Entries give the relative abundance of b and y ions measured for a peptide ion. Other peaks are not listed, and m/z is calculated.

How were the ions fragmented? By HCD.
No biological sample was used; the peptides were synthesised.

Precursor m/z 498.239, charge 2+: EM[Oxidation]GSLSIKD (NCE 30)
134.045 11 = y_1
262.140 90 = y_2
277.085 13 = b_2
334.107 1 = b_3
375.224 20 = y_3
433.718 8 = y_8^2
462.256 64 = y_4
575.340 25 = y_5
621.255 2 = b_6
662.372 13 = y_6
719.393 100 = y_7
734.339 2 = b_7
866.429 3 = y_8

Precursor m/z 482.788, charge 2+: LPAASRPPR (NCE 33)
175.119 26 = y_1
211.144 7 = b_2
282.181 2 = b_3
342.201 2 = y_6^2
369.224 19 = y_3
377.720 2 = y_7^2
426.246 100 = y_8^2
596.352 13 = b_6
612.358 4 = y_5
683.395 3 = y_6
693.404 2 = b_7
754.432 14 = y_7
851.485 8 = y_8

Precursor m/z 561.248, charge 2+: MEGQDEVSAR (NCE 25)
175.119 3 = y_1
246.156 4 = y_2
261.090 65 = b_2
318.112 7 = b_3
333.188 22 = y_3
402.696 1 = y_7^2
431.207 4 = y_8^2
432.257 13 = y_4
446.170 8 = b_4
495.728 11 = y_9^2
561.299 16 = y_5
676.326 34 = y_6
690.240 2 = b_6
789.308 3 = b_7
804.385 7 = y_7
861.406 100 = y_8
990.449 17 = y_9

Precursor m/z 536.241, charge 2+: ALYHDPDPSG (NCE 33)
163.071 7 = y_2
185.128 8 = b_2
260.124 60 = y_3
375.151 1 = y_4
406.682 8 = b_7^2
455.209 3 = b_8^2
472.204 3 = y_5
485.251 16 = b_4
498.725 1 = b_9^2
587.231 2 = y_6
600.278 58 = b_5
697.330 4 = b_6
812.357 100 = b_7
887.353 5 = y_8

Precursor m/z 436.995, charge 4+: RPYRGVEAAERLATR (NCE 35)
175.119 35 = y_1
230.648 2 = y_4^2
254.161 10 = b_2
276.167 11 = y_2
287.166 12 = b_4^2
308.698 30 = y_5^2
315.677 2 = b_5^2
347.204 34 = y_3
365.211 3 = b_6^2
373.219 4 = y_6^2
408.738 12 = y_7^2
417.224 9 = b_3
429.230 23 = b_11^3
429.733 25 = b_7^2
443.585 2 = y_12^3
444.257 52 = y_8^2
460.288 32 = y_4
465.251 20 = b_8^2
466.925 3 = b_12^3
490.604 6 = b_13^3
497.939 7 = y_13^3
500.770 23 = b_9^2
508.778 42 = y_9^2
524.286 10 = b_14^3
530.290 100 = y_14^3
558.312 7 = y_10^2
565.291 20 = b_10^2
586.823 21 = y_11^2
729.415 1 = b_6

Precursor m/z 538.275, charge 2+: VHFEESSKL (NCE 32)
132.102 10 = y_1
237.135 100 = b_2
260.197 16 = y_2
347.229 8 = y_3
384.203 27 = b_3
434.261 11 = y_4
472.727 4 = b_8^2
488.740 60 = y_8^2
513.246 8 = b_4
563.304 8 = y_5
642.288 18 = b_5
692.346 15 = y_6
729.320 9 = b_6
816.352 9 = b_7
839.415 87 = y_7
944.447 3 = b_8
976.473 4 = y_8

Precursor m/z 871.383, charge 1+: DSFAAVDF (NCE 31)
166.086 5 = y_1
203.066 4 = b_2
281.113 27 = y_2
350.135 58 = b_3
380.182 2 = y_3
421.172 100 = b_4
451.219 3 = y_4
492.209 79 = b_5
591.277 8 = b_6

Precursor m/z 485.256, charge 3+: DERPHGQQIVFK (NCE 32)
147.113 23 = y_1
197.128 2 = y_3^2
245.077 4 = b_2
294.181 26 = y_2
318.148 13 = b_5^2
346.659 5 = b_6^2
393.250 5 = y_3
401.178 5 = b_3
410.688 14 = b_7^2
474.718 100 = b_8^2
478.769 2 = y_8^2
498.231 3 = b_4
506.334 4 = y_4
527.296 2 = y_9^2
531.260 46 = b_9^2
580.794 16 = b_10^2
605.346 3 = y_10^2
634.392 5 = y_5
635.290 9 = b_5
654.328 2 = b_11^2
692.311 3 = b_6
762.451 1 = y_6
819.472 6 = y_7
820.370 3 = b_7
948.428 4 = b_8
1061.512 3 = b_9